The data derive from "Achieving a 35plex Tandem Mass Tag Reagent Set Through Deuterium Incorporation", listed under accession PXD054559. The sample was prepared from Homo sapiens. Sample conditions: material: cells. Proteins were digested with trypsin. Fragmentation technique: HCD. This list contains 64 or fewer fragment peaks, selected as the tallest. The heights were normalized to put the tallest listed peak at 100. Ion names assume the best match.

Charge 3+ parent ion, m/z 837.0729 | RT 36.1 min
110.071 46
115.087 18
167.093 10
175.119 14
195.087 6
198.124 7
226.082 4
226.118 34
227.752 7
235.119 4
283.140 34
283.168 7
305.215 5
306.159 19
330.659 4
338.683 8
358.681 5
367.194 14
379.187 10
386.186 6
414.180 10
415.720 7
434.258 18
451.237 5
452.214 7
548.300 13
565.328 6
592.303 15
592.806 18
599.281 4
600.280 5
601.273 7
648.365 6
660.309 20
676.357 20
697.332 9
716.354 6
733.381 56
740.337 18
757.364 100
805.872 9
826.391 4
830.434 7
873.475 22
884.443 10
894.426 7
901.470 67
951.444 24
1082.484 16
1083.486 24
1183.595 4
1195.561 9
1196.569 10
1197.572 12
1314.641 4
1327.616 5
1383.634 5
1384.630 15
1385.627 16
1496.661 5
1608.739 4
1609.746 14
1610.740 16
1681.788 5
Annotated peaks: y1 = 175.12; y2 = 306.16; y5 = 660.31; y5++ = 330.66; y6 = 757.36; y6++ = 379.19; y7 = 894.43; y8 = 951.44; y9 = 1082.48; y10 = 1195.56; y12 = 1383.63; y14 = 1608.74; b1 = 434.26; b2 = 548.30; b3 = 676.36; b4 = 733.38; b5 = 830.43; b6 = 901.47; b9 = 1183.60; b10 = 1314.64; y6-NH3 = 740.34; b4-NH3 = 716.35; b6-NH3 = 884.44; a3 = 648.37; a6 = 873.48; internal-GH-CO = 167.09; internal-GH = 195.09; internal-PQ-CO = 198.12; internal-PQ = 226.12; internal-HP = 235.12; internal-QGP = 283.14; internal-PQGM = 414.18; internal-PPQE = 452.21; imm(H) = 110.07; cleaved tag = 305.22; y10 M+1 = 1196.57; y10 M+2 = 1197.57
Peptide: (tmtpro)-ENQGPAPQGMIMGHPPQEMR
Confidence: near certain
Modifications: a TMTpro tag on the N-terminus
Chemical formula: C99[13C]7H170N30[15N]2O32S3
Precursor mass error: -1.1 ppm
Share of listed intensity explained: 72%
Bond coverage: 16 of 19
Source protein: pre-mRNA 3' end processing protein WDR33 (WDR33, Q9C0J8)
Residues: 792-811
Taxon: Homo sapiens
Precursor neutral mass: 2508.197 Da
Residues the ladder does not order: P7-Q8, P16-E18